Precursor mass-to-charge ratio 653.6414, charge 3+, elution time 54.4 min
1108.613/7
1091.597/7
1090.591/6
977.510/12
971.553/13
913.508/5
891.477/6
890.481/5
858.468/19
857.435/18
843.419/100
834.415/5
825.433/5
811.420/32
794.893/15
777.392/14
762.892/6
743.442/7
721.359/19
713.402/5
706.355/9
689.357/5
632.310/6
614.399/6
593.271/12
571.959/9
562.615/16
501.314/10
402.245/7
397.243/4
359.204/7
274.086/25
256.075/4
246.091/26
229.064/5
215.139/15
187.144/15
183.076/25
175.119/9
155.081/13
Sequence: [Delta:H(2)C(2)]-C[Carbamidomethyl]SPFGM[Oxidation]EHLDEIVVQR, probability 0.85
PTMs: an acetaldehyde adduct on the N-terminus, carbamidomethylation on C1 and oxidation on M6
Cleavages seen: 11 of 15
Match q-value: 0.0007
Taxon: Caenorhabditis elegans
Order not fixed by the main ion series: C1-S2, G5-E7, V14-Q15
Matched peaks:
- 175.12: y1
- 246.09: a2
- 256.08: b2-H2O
- 274.09: b2
- 402.25: y3
- 501.31: y4
- 562.62: y14^3+
- 614.40: y5
- 632.31: prec-CH4SO^3+
- 689.36: y12-CH4SO^2+
- 721.36: y12^2+
- 743.44: y6
- 762.89: y13-CH4SO^2+
- 794.89: y13^2+
- 811.42: y14-CH4SO^2+
- 834.42: y14-H2O^2+
- 843.42: y14^2+
- 858.47: y7
- 971.55: y8
- 1090.59: y9-H2O
- 1091.60: y9-H2O 13C
- 1108.61: y9

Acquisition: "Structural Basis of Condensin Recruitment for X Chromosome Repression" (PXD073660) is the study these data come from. The sample under study is from Caenorhabditis elegans. Experimental condition: treatment: BS3 cross-linking; dose: 0.5 mM BS3; extract: in-gel trypsin digest of cross-linked bands. The proteins underwent trypsin digestion. Measured on Orbitrap Ascend.